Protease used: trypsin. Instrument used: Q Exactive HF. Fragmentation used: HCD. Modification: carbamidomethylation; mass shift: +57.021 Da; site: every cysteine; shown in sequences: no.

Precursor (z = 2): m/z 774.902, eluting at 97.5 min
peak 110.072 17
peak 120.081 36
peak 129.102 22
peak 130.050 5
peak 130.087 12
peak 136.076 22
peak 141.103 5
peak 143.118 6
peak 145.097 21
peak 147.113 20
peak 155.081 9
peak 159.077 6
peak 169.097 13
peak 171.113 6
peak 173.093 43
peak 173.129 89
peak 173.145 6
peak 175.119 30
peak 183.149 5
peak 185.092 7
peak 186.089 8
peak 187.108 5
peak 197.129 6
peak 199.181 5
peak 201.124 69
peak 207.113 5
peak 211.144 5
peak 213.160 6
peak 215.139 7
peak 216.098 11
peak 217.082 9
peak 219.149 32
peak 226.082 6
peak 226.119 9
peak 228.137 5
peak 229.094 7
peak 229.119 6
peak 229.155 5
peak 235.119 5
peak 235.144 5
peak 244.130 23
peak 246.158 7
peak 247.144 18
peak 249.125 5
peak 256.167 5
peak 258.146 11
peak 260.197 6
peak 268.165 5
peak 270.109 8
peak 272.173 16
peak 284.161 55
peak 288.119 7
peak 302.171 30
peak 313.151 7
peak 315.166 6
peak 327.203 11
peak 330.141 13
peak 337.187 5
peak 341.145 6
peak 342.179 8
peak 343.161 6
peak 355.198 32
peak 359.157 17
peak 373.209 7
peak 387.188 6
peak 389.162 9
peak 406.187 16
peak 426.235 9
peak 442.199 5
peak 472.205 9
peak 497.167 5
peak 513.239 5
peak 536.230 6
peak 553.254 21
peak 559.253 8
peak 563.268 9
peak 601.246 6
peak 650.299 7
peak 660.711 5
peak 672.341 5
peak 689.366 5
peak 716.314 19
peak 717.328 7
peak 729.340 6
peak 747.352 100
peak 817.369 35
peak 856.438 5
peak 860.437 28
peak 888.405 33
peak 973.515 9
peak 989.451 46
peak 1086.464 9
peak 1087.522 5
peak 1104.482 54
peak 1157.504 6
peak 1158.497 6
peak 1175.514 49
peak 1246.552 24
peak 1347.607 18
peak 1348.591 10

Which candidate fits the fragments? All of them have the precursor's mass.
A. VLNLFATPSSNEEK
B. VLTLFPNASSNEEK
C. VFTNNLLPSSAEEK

Option: C; peptide: VFTNNLLPSSAEEK.

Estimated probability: 99%
Explained peaks:
147.113	y1 +K
563.268	y5
650.299	y6 +S
747.352	y7 +P
860.437	y8 +L
973.515	y9 +L
247.144	b2 +VF
689.366	b6
129.102	y1-H2O
130.087	y1-NH3
258.146	y2-H2O
387.188	y3-H2O
729.340	y7-H2O
559.253	b5-NH3
672.341	b6-NH3
219.149	a2
270.109	internal SAE-H2O
288.119	internal SAE
330.141	internal TNN
342.179	internal NNL
343.161	internal PSSA
472.205	internal PSSAE
601.246	internal PSSAEE
120.081	imm(F)